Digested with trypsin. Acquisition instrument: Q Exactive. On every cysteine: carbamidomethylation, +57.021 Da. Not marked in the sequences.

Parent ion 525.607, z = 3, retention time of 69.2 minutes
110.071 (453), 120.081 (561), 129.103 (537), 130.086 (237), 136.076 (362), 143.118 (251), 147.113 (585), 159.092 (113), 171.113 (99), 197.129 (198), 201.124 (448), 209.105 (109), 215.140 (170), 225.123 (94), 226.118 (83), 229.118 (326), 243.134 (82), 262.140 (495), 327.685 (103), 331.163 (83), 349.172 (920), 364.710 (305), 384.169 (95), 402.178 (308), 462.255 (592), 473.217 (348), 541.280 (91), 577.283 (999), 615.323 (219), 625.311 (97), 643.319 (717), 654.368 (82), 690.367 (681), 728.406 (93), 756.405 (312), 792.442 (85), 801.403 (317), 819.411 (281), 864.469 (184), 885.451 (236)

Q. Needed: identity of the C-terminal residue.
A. K (lysine).

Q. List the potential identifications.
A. YTHALGLELDLSDK, near certain, 99%

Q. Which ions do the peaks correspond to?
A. 147.113: y1, 262.140: y2, 349.172: y3, 462.255: y4, 577.283: y5, 690.367: y6, 819.411: y7, 402.178: b3, 473.217: b4, 643.319: b6, 756.405: b7, 885.451: b8, 129.103: y1-H2O, 130.086: y1-NH3, 331.163: y3-H2O, 801.403: y7-H2O, 384.169: b3-H2O, 625.311: b6-H2O, 615.323: a6, 728.406: a7, 143.118: int(LG-CO), 171.113: int(LG), 201.124: int(LS), 209.105: int(HA), 215.140: int(LE-CO), 225.123: int(LE-H2O), 229.118: int(LD), 243.134: int(LE), 110.071: Imm-H, 136.076: Imm-Y

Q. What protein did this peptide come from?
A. Glutaredoxin-dependent peroxiredoxin (TPx1, Q7Y240), residues 108 to 121.

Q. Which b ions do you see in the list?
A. b3, b4, b6, b7 and b8.

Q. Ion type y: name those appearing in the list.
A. y1, y2, y3, y4, y5, y6 and y7.

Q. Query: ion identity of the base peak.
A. Peak m/z 577.283 -> y5: the last 5 residues (DLSDK), charge 1+.